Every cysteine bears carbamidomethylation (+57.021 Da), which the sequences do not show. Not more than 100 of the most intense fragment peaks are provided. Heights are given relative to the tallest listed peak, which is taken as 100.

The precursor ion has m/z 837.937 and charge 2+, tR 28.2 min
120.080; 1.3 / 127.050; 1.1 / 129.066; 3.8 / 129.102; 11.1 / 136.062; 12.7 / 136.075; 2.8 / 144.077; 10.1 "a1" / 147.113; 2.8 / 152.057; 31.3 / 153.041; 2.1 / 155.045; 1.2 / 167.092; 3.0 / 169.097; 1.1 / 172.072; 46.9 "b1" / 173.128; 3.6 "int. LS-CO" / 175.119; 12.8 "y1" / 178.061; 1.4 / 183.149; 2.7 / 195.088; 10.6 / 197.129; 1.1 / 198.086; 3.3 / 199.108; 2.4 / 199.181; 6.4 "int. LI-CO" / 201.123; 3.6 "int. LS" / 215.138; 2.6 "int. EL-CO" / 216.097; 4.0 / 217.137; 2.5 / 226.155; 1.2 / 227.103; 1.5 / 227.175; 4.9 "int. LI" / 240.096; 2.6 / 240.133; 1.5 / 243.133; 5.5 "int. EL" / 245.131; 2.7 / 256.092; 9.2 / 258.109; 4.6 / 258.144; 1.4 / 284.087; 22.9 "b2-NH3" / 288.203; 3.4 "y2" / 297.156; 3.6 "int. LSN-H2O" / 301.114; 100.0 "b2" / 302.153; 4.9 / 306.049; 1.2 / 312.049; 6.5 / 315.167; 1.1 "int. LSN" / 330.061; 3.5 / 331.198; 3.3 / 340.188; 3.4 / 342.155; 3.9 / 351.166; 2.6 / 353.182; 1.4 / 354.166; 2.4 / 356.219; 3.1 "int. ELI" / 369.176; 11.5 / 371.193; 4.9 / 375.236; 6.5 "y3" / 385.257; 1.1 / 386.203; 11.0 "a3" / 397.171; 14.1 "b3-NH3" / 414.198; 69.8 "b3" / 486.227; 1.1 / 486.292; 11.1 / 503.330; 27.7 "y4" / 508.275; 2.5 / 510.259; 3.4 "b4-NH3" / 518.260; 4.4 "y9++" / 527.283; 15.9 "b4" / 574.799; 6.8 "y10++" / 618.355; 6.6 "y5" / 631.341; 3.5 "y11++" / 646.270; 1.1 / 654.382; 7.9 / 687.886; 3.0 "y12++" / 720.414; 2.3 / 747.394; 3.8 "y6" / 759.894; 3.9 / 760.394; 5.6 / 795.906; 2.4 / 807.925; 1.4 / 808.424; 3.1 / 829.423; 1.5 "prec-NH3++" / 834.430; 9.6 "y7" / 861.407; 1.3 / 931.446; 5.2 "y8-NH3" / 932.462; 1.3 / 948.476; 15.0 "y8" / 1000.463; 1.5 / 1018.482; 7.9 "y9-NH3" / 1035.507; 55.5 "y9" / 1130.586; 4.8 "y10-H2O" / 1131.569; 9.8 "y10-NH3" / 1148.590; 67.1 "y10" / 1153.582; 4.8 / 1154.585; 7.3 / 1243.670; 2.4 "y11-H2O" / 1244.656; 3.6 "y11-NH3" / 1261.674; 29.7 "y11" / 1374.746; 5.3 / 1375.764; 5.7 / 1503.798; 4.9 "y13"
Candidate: (+43.01)-QELILSNSEDKSIR
How sure: near certain
Modifications: carbamylation on the N-terminus
Chemical formula: C69H119N21O27
Explained intensity: 72%
Bonds covered: 13 of 13
Protein: Coatomer subunit alpha (COPA, P53621)
Protein positions: 261-274
Protein's organism: Homo sapiens
Observed mass: 1673.859 Da
Order not fixed by the main ion series: none

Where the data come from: This one is from Homo sapiens. Digestion of the proteins employed trypsin. Fragmentation: HCD.